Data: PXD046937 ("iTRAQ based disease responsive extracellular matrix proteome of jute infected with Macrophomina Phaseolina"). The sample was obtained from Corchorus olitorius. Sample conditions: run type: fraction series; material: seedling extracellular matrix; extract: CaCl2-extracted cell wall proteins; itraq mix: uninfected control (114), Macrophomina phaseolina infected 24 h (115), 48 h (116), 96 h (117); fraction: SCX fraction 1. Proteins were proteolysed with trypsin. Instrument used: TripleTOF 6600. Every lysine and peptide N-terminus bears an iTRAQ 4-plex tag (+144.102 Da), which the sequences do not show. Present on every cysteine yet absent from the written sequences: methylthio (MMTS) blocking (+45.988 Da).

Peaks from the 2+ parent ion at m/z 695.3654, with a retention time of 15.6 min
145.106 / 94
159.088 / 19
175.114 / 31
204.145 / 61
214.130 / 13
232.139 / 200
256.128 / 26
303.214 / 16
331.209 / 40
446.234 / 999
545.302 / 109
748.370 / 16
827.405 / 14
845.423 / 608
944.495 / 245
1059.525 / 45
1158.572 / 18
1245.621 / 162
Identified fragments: y7+ (748.37) | y8+ +P (845.42) | y9+ +V (944.50) | y10+ +D (1059.53) | b1+ +S (232.14) | b2+ +V (331.21) | b3+ +D (446.23) | b4+ +V (545.30) | b10+ (1158.57) | y2-H2O+ (214.13) | y8-H2O+ (827.41) | a1+ (204.15) | a2+ (303.21) | internal-PAS (256.13) | immonium W (159.09)
Proposed peptide: SVDVPASWTAGR (confidence 0.99)
Molecular formula: C58[13C]3H96N17[15N]O19 | Monoisotopic mass: 1388.7170 Da | Explained intensity: 89% | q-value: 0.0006 | Measured neutral mass: 1388.716 Da | Order taken from the database: A6-A10, G11-R12